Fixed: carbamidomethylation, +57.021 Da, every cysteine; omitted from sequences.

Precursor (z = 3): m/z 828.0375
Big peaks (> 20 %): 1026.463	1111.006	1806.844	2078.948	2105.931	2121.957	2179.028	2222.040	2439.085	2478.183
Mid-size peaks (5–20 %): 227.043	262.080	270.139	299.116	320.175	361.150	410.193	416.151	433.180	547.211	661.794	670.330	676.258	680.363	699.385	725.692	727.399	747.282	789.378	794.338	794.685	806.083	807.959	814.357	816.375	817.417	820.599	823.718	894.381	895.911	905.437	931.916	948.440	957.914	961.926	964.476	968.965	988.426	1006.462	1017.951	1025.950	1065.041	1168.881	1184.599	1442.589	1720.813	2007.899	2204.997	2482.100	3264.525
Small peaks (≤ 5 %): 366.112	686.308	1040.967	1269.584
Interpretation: TCVADESAANCDK(+43.01)SLHTLFGDK (prob. 0.35); alternatively other (prob. 0.65)
Measured neutral mass: 2481.091 Da
Interpreted peaks: 262.080 is b2 | 361.150 is b3 | 547.211 is b5 | 676.258 is b6 | 680.363 is y6 | 789.378 is y13 2+ | 816.375 is y14-NH3 2+ | 817.417 is y7 | 1025.950 is y18 2+ | 1111.006 is b20 2+ | 1806.844 is y16 | 2121.957 is y19 | 2482.100 is parent

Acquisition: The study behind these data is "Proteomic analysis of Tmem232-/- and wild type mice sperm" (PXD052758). Species of origin: Mus musculus. Sample details: material: sperm from caudal epididymis; time: 8 weeks old; multiplexed genotypes: Tmem232 knockout and wild type. Digestion: trypsin. MS instrument: timsTOF Pro. Fragments with a clear isotope pattern were recalculated as singly charged ions.